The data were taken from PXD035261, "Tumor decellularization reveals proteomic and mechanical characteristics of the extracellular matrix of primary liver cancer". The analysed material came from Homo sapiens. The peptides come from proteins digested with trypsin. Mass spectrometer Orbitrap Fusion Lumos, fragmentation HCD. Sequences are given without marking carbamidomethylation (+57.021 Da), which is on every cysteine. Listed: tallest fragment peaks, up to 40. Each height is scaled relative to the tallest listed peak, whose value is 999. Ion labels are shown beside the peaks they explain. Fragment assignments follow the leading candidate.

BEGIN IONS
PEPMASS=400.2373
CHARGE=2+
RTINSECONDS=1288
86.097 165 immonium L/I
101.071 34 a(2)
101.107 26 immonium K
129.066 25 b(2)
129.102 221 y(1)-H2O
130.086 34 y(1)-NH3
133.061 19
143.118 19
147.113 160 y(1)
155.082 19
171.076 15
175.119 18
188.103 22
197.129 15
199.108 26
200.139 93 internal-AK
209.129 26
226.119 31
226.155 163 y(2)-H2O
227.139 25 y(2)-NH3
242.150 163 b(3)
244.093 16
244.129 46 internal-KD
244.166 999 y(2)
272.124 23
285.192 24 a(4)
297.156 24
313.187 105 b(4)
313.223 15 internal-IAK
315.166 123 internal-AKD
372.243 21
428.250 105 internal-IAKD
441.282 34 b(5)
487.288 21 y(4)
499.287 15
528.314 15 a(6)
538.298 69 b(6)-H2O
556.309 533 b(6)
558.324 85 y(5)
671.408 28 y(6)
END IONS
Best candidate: GAIAKDPK
Probability correct: 0.99
Elemental formula: C35H62N10O11; Matched intensity: 91%; Bond coverage: 6 of 7; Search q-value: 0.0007; From protein: Collagen alpha-2(VI) chain (COL6A2, P12110); Protein's organism: Homo sapiens; Termini: one end was not made by the enzyme; Order not fixed by the main ion series: G1-A2